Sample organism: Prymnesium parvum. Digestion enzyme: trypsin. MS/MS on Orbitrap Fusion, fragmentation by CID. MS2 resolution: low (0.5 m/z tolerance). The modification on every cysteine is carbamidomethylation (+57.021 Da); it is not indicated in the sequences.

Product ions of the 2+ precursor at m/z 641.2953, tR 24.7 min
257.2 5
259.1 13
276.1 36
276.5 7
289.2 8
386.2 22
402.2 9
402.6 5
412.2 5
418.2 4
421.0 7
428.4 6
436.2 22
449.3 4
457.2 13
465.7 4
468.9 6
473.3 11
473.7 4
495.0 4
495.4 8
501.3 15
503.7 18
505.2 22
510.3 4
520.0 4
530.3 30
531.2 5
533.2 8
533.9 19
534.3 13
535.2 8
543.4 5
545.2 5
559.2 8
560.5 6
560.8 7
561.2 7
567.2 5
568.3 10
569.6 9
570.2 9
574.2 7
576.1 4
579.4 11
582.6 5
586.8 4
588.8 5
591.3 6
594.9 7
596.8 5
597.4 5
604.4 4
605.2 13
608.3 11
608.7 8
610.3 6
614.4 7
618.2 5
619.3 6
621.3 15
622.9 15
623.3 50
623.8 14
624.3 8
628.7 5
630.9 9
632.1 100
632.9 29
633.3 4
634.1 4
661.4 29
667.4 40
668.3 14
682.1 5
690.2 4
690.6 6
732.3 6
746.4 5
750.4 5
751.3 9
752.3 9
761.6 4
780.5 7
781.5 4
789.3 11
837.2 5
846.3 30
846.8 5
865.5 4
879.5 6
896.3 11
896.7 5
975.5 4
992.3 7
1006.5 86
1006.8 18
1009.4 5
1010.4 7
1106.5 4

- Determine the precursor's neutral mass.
  From (m/z − 1.00728) × 2 we get 1280.576 Da.

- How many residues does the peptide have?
  Peptide length = 13 residues.

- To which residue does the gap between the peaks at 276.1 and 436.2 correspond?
  The distance between the peaks is 160.1, which fits the residue mass of cysteine (C) with carbamidomethylation, 160.0.

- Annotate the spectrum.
  289.2 y3+ +AAK; 386.2 y4+ +P; 473.3 y5+ +S; 661.4 y7+ +ST; 789.3 y9+ +GA; 846.3 y10+ +G; 1006.5 y11+ +C; 503.7 y11++; 276.1 b2+ +FQ; 436.2 b3+ +C; 621.3 b6+ +GGA; 896.3 b9+ +STS; 259.1 b2-NH3+; 418.2 b3-H2O+; 533.2 b5-NH3+; 690.2 b7-H2O+; 975.5 b10-H2O+; 632.1 parent-H2O++

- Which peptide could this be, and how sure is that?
  FQCGGASTSPAAK, probability 99%

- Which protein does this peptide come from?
  Uncharacterized protein (AB1Y20_015021, A0AB34JZ57), residues 741 to 753.

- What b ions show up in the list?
  b2, b3, b6 and b9.